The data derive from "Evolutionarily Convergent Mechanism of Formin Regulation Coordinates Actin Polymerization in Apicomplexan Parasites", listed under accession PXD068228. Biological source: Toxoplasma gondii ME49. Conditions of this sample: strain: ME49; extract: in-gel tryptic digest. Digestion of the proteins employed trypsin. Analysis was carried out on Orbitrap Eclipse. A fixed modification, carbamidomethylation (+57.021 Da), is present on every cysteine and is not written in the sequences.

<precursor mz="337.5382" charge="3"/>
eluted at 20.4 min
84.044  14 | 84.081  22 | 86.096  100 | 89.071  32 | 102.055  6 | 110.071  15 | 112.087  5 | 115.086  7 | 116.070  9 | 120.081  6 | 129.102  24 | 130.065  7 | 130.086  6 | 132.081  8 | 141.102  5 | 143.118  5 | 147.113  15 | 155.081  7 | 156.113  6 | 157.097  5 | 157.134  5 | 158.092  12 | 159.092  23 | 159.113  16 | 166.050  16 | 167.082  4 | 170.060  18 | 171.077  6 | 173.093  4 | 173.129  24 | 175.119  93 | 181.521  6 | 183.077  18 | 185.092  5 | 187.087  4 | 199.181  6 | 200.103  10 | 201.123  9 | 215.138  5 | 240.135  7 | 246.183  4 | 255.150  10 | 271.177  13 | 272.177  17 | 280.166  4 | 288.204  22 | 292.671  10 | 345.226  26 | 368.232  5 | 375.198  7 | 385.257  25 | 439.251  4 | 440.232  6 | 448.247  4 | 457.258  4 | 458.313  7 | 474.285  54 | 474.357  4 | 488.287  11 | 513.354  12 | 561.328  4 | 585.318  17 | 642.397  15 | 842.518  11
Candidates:
* APSLEKPLR (almost certain)
Mods: none
Intensity explained: 40%
Cleavages seen: 6 of 8
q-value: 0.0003
Observed mass: 1009.593 Da
Order not fixed by the main ion series: A1-P2, S3-L4
What each peak is:
- 84.044: imm(E-H2O)
- 84.081: imm(K-NH3)
- 86.096: imm(L/I)
- 102.055: imm(E)
- 112.087: imm(R-NH3)
- 141.102: a2
- 158.092: y1-NH3
- 175.119: y1
- 271.177: y2-NH3
- 288.204: y2
- 368.232: y3-NH3
- 385.257: y3
- 513.354: y4
- 642.397: y5
- 842.518: y7